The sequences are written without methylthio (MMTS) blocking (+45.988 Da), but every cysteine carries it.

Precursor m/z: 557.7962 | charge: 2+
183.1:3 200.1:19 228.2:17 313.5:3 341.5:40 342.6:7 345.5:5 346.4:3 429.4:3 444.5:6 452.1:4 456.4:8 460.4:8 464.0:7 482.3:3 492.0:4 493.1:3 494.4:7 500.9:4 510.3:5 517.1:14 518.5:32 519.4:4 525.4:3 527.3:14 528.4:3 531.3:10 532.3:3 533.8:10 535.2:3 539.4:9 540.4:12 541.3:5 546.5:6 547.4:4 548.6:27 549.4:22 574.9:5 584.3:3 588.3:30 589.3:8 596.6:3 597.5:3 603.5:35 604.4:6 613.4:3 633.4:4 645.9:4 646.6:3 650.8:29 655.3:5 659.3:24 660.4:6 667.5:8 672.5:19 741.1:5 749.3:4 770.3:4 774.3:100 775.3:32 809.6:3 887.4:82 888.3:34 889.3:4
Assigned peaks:
mz,ion
200.1,a2
228.2,b2
456.4,b4
460.4,y4
510.3,b5-NH3
527.3,b5
528.4,b5 isotope
531.3,y5
532.3,y5 isotope
548.6,precursor-H2O 2+
584.3,b6
588.3,y6
589.3,y6 isotope
655.3,b7
659.3,y7
660.4,y7 isotope
770.3,b8
774.3,y8
775.3,y8 isotope
887.4,y9
888.3,y9 isotope
Candidate: NLIDAGADGLR
Probability correct: 99%
Modified residues: none; Formula: C46H79N15O17; Precursor mass error: +0.0 ppm; Backbone bonds with an ion: 7 of 10; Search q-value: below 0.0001; From protein: Inosine-5'-monophosphate dehydrogenase (BEMITA_LOCUS347, A0A7S5HG01); Protein positions: 329-339; Protein's organism: Bemisia tabaci; Order not fixed by the main ion series: N1-L2, G9-R11

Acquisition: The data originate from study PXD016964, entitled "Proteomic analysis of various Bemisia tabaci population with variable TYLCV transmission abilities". Sample species: Bemisia tabaci. The sample: material: whole adult insects; medium: cotton seedlings. The digestion used trypsin. Note that the instrument was LTQ Orbitrap Velos. Fragment masses are of low resolution, good to about 0.5 m/z.